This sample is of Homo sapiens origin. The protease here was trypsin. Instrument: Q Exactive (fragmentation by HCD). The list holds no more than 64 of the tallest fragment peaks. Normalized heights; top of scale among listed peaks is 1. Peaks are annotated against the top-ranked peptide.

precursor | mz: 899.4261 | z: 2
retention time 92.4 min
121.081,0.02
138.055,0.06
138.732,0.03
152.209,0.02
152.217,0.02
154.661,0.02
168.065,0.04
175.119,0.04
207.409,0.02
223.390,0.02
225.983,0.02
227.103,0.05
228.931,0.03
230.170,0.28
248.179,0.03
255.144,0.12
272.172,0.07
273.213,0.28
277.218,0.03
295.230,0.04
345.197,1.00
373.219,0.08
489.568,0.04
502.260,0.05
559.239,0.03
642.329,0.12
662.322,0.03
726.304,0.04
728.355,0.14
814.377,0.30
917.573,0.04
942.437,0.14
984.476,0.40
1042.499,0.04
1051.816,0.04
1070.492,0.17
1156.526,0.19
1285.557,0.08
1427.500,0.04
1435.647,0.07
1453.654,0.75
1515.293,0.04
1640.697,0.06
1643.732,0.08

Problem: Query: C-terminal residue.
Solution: That is arginine (R).

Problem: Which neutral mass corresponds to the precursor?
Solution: It is 1796.838 Da, since (m/z − 1.00728) × 2 gives that value.

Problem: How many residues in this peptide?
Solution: Residues: 15.

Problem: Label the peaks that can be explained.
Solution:
ion	m/z
b1	345.197
y14	1453.654
y9	984.476
b6	814.377
whole tag	230.170
y11	1156.526
b9	1070.492
b8	942.437
y6	728.355
y2-NH3	255.144
b4	642.329
y3	373.219
y12	1285.557
y2	272.172
y14-H2O	1435.647
y4	502.260
internal PE	227.103
a9	1042.499
y1	175.119

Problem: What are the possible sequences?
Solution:
- [+229.1629]-DPAEGDGAQPEETPR [confident]